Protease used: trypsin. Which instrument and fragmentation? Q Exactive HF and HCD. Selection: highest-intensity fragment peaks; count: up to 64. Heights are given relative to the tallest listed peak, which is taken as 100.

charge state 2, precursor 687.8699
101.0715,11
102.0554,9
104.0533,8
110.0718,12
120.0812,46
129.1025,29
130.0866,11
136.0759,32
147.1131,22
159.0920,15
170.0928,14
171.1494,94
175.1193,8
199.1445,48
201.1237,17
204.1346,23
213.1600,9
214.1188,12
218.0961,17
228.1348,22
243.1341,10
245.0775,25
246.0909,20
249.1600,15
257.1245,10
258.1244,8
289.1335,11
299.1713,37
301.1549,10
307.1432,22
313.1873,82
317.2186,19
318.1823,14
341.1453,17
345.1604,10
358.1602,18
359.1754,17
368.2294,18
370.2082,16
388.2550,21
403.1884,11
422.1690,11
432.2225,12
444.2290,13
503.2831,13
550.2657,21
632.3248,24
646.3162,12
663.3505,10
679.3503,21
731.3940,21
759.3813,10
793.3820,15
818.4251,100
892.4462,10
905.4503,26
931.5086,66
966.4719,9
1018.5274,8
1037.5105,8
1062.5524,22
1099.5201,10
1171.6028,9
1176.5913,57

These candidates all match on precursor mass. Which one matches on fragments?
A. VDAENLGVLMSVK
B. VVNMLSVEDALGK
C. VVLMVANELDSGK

VVNMLSVEDALGK, labeled B. Match counts for b and y ions: 1 for A, 15 for B and 5 for C.

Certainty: 0.99
Matched peaks: y1 = 147.1131, y2 = 204.1346, y3 = 317.2186, y4 = 388.2550, y5 = 503.2831, y6 = 632.3248, y7 = 731.3940, y8 = 818.4251, y9 = 931.5086, y10 = 1062.5524, y11 = 1176.5913, b2 = 199.1445, b3 = 313.1873, b4 = 444.2290, b11 = 1171.6028, y1-H2O = 129.1025, y1-NH3 = 130.0866, a2 = 171.1494, parent-NH3++ = 679.3503, int. LS = 201.1237, int. VN = 214.1188, int. NM-CO = 218.0961, int. ED = 245.0775, int. NM = 246.0909, int. VNM = 345.1604, int. NML = 359.1754, imm. E = 102.0554, imm. M = 104.0533